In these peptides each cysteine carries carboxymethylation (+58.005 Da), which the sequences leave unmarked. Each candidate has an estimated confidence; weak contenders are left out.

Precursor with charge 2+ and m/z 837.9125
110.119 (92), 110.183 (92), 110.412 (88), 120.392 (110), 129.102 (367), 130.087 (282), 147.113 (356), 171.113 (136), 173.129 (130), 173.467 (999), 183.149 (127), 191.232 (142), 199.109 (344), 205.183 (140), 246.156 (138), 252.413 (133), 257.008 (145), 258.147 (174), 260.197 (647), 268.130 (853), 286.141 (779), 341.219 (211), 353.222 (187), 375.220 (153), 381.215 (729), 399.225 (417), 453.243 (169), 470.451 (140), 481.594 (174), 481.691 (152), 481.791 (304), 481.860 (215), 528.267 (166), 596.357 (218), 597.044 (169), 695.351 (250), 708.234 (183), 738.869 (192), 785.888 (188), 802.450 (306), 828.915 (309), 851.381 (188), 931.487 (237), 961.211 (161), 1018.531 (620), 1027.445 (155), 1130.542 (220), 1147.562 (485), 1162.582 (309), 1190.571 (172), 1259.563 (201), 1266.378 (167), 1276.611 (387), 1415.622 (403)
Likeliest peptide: [Formyl]-VASLEESEGNKQDLK
Assignment confidence: strong, 90%
Mods: formylation on the N-terminus
Theoretical neutral mass: 1673.8108 Da
Error: -0.2 ppm
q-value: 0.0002
From protein: Cytoskeleton-associated protein 4 (CKAP4, Q07065)
Taxon: Homo sapiens
Peaks accounted for: y1-H2O+ at 129.102 | y1-NH3+ at 130.087 | y1+ at 147.113 | a2+ at 171.113 | b2+ at 199.109 | a3+ at 258.147 | y2+ at 260.197 | b3-H2O+ at 268.130 | b3+ at 286.141 | y3+ at 375.220 | b4-H2O+ at 381.215 | b4+ at 399.225 | b5+ at 528.267 | y12++ at 695.351 | y13++ at 738.869 | y7+ at 802.450 | precursor-H2O++ at 828.915 | y8+ at 931.487 | y9+ at 1018.531 | y10-NH3+ at 1130.542 | y10+ at 1147.562 | y11-NH3+ at 1259.563 | y11+ at 1276.611 | b13+ at 1415.622

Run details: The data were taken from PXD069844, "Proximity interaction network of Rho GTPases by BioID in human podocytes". The sample was taken from Homo sapiens. The sample: material: immortalized podocytes, streptavidin pulldown; treatment: BioID bait Cdc42; genotype: wild type. Digestion protease: trypsin. The spectra were recorded on Orbitrap Fusion.